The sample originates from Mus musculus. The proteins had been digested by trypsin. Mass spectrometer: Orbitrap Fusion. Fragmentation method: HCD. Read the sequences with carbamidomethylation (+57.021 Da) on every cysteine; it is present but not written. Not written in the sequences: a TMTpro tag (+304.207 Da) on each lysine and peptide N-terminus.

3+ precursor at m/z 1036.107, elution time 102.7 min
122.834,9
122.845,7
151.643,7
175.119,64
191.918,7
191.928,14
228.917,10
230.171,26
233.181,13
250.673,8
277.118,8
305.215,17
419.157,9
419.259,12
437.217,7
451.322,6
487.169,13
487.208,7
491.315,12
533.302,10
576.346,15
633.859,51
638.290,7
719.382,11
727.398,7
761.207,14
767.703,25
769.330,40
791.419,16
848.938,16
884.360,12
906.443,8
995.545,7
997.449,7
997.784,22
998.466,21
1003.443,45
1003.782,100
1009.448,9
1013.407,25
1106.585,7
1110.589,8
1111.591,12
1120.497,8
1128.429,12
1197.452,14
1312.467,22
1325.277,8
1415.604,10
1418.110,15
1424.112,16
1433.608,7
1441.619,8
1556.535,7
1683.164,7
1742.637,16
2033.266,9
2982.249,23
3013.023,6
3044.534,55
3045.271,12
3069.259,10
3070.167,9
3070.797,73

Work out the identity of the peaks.
175.119 y1 +R | 437.217 y3 +FD | 638.290 y5 +SN | 769.330 y6 +M | 884.360 y7 +D | 1013.407 y8 +E | 1128.429 y9 +D | 419.259 b1 +N | 533.302 b2 +N | 719.382 b3 +W | 576.346 b4^2+ +K | 633.859 b5^2+ +D | 791.419 b7^2+ +WE | 848.938 b8^2+ +D | 906.443 b9^2+ +D | 1197.452 y10-H3PO4 | 1312.467 y11-H3PO4 | 1556.535 y13-H3PO4 | 1742.637 y14-H3PO4 | 998.466 b11-H3PO4^2+ | 1120.497 b13-H3PO4^2+ | 1003.443 p-H3PO4^3+ | 305.215 whole tag | 1003.782 p-H3PO4^3+ isotope

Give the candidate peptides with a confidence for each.
NNWKDWEDDS[Phospho]DEDMSNFDR (0.99)

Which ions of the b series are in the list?
b1, b2, b3, b4, b5, b7, b8 and b9.

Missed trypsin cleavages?
1 missed, following K4.

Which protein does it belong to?
Prostaglandin E synthase 3 (Ptges3, Q9R0Q7), residues 104 to 122.

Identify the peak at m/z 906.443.
Peak m/z 906.443 -> b9^2+: the first 9 residues (NNWKDWEDD), charge 2+.